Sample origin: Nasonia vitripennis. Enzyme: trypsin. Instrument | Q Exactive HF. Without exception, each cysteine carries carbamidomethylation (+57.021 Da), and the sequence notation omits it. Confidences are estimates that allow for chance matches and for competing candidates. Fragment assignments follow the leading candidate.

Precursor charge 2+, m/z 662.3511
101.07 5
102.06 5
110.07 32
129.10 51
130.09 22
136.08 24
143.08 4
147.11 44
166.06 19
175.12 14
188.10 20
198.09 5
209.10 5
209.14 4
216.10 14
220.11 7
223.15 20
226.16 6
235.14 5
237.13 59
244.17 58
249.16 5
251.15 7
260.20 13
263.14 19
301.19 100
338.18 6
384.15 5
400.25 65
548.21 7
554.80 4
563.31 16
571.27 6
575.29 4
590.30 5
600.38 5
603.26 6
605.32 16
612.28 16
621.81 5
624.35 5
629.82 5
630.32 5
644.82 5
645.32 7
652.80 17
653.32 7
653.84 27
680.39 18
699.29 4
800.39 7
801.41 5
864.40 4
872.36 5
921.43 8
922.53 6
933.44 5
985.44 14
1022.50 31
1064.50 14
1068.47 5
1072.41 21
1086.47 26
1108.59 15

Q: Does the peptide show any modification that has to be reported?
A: No modification to report.

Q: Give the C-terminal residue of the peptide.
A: The residue is lysine (K).

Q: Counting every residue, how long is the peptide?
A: The peptide is 12 residues long.

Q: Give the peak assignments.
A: 147.11 is y1+ +K, 260.20 is y2+ +I, 680.39 is y6+, 922.53 is y8+ +NK, 1108.59 is y10+ +GE, 554.80 is y10++, 605.32 is y11++ +T, 216.10 is b2+ +NT, 800.39 is b8+, 1064.50 is b10+ +TY, 129.10 is y1-H2O+, 130.09 is y1-NH3+, 198.09 is b2-H2O+, 384.15 is b4-H2O+, 188.10 is a2+, 653.84 is precursor-NH3++, 102.06 is immonium E, 136.08 is immonium Y

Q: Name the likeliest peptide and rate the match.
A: NTGENKGVTYIK
ID confidence: very high, 99%

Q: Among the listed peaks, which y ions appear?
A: y1, y2, y6, y8, y10 and y11.

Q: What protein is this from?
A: RRM domain-containing protein (A0A7M7T9M4), residues 62 to 73.

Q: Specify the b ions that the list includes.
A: b2, b8 and b10.